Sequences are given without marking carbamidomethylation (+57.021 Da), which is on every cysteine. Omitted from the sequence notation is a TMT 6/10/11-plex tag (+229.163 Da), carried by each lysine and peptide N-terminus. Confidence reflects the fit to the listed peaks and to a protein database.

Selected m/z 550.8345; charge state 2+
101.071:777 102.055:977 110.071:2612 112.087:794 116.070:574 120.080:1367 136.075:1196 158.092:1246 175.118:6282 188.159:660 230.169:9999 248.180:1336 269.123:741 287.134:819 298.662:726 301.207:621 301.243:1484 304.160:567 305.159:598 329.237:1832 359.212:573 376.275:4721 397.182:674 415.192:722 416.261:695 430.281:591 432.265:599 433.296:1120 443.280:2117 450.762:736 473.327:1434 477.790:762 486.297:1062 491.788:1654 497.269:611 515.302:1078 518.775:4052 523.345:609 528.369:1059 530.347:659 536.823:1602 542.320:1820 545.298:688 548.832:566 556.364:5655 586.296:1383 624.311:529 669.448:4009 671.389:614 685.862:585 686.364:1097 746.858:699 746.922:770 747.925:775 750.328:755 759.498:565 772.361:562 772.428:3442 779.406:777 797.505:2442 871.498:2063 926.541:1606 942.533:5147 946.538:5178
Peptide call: VNLLQER
Est. probability: 0.50
Close rivals: VNIIQER, probability 0.50
Peaks accounted for, assuming the first:
101.071:777 [imm. Q] 102.055:977 [imm. E] 110.071:2612 [?] 112.087:794 [imm. R-NH3] 116.070:574 [?] 120.080:1367 [?] 136.075:1196 [?] 158.092:1246 [y1-NH3] 175.118:6282 [y1] 188.159:660 [?] 230.169:9999 [tag ion] 248.180:1336 [?] 269.123:741 [?] 287.134:819 [y2-NH3] 298.662:726 [?] 301.207:621 [?] 301.243:1484 [a1] 304.160:567 [y2] 305.159:598 [?] 329.237:1832 [b1] 359.212:573 [?] 376.275:4721 [?] 397.182:674 [?] 415.192:722 [y3-NH3] 416.261:695 [?] 430.281:591 [?] 432.265:599 [?] 433.296:1120 [?] 443.280:2117 [b2] 450.762:736 [?] 473.327:1434 [?] 477.790:762 [?] 486.297:1062 [?] 491.788:1654 [?] 497.269:611 [?] 515.302:1078 [?] 518.775:4052 [?] 523.345:609 [?] 528.369:1059 [a3] 530.347:659 [?] 536.823:1602 [?] 542.320:1820 [prec-NH3^2] 545.298:688 [y4] 548.832:566 [?] 556.364:5655 [b3] 586.296:1383 [?] 624.311:529 [?] 669.448:4009 [b4] 671.389:614 [?] 685.862:585 [?] 686.364:1097 [?] 746.858:699 [?] 746.922:770 [?] 747.925:775 [?] 750.328:755 [?] 759.498:565 [?] 772.361:562 [?] 772.428:3442 [y6] 779.406:777 [?] 797.505:2442 [b5] 871.498:2063 [?] 926.541:1606 [b6] 942.533:5147 [?] 946.538:5178 [?]
Probably mixed in: VADYTFR, charge 2, m/z 550.80; its peaks: b3 515.302, y4 586.296, y6 772.361, b5 779.406

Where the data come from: Biological source: Felis catus. Sample conditions: material: kidney cortex. Proteolysis: trypsin. Spectrometer: Orbitrap Fusion Lumos.